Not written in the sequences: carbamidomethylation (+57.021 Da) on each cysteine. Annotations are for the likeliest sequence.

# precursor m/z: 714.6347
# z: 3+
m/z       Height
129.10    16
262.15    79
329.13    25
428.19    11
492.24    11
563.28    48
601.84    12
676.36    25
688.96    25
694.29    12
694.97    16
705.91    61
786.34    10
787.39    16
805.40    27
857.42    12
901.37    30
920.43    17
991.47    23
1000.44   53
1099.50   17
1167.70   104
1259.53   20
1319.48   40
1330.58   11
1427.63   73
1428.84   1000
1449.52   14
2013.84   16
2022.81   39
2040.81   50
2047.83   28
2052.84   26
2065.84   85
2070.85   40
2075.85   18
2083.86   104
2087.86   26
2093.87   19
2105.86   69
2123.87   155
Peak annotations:
- 492.24: y5
- 563.28: y6 +A
- 676.36: y7 +I
- 805.40: y8 +E
- 920.43: y9 +D
- 991.47: y10 +A
- 2013.84: y18
- 129.10: y1-H2O
- 787.39: y8-H2O
- 1319.48: b11-H2O
- 1449.52: b12-NH3
Proposed sequence: QAQQERDELADEIANSSGK + an iron(III) ion in place of three protons (+52.911 Da) (site open)
Estimated confidence: tentative, 40%
Lower-ranked matches: n/a
Precursor neutral mass: 2140.882 Da

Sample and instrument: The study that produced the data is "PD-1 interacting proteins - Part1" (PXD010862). The sample under study is from Mus musculus. Short-term expanded CD4+ T cells were lysed in n-dodecyl-β-maltoside buffer. Affinity purification was on Strep-Tactin beads with D-biotin elution, then tryptic digestion. Analysis was on an Orbitrap Fusion Lumos using DDA HCD for the spectral library and SWATH-MS for quantification. Sample details: material: CD4+ effector T cells; extract: Strep-Tactin affinity purification of PD-1 complexes. The digestion used trypsin. Measurements were performed with Orbitrap Fusion Lumos as the instrument. The software merged each recognised isotope cluster into one peak at charge 1.